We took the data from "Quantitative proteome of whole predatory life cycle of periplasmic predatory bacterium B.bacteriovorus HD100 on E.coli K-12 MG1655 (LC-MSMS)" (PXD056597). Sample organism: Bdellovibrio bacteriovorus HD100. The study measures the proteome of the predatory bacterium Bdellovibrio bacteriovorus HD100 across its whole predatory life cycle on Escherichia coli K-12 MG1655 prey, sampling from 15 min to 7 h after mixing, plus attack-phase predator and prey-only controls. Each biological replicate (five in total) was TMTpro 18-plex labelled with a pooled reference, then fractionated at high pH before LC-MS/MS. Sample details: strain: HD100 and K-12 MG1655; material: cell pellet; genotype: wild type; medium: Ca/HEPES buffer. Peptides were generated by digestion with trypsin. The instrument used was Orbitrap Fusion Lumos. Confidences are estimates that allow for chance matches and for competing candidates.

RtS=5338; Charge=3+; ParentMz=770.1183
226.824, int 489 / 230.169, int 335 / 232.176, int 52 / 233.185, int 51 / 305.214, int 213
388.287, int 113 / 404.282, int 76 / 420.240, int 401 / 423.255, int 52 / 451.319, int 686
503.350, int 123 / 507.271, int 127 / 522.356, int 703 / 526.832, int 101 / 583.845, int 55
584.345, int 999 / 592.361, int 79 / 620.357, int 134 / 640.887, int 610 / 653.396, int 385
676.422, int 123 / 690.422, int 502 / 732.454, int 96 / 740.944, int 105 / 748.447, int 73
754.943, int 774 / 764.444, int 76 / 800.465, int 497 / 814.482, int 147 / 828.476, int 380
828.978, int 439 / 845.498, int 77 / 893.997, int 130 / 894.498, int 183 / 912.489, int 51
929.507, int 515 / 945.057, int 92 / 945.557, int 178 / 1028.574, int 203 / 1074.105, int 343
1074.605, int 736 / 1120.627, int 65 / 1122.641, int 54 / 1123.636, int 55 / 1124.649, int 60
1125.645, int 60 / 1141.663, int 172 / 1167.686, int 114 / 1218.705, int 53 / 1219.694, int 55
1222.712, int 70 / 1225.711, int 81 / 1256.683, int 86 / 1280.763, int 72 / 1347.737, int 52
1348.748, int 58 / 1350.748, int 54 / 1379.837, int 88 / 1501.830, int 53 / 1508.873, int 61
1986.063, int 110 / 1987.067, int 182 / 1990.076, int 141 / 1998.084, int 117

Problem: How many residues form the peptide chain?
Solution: Number of residues: 12.

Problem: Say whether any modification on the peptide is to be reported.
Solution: Yes, the peptide bears a TMTpro tag on the N-terminus, a TMTpro tag on K4 and a TMTpro tag on K12.

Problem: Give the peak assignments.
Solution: 584.345 -> b5++, 754.943 -> b8++, 522.356 -> y2, 451.319 -> y1, 640.887 -> b6++, 929.507 -> y5, 690.422 -> b7++, 800.465 -> y4, 828.978 -> b9++ 13C, 420.240 -> b1, 653.396 -> y3, 828.476 -> b9++, 305.214 -> whole tag, 1028.574 -> y6, 894.498 -> b10++ 13C, 945.557 -> y11++ 13C, 1141.663 -> y7, 620.357 -> b3, 893.997 -> b10++, 507.271 -> b2, 1167.686 -> b5, 526.832 -> b4++, 945.057 -> y11++, 1379.837 -> b7, 1256.683 -> y8, 592.361 -> a3, 764.444 -> precursor-NH3+++, 748.447 -> int SLK(+304.21)D, 1280.763 -> b6, 1508.873 -> b8

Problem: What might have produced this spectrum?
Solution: (+304.21)-DSLK(+304.21)DLVEFMAK(+304.21)
Posterior probability: 99%
Alternative assignments: none

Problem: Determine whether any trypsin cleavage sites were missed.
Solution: Missed cleavages: 1; C-terminal to K4.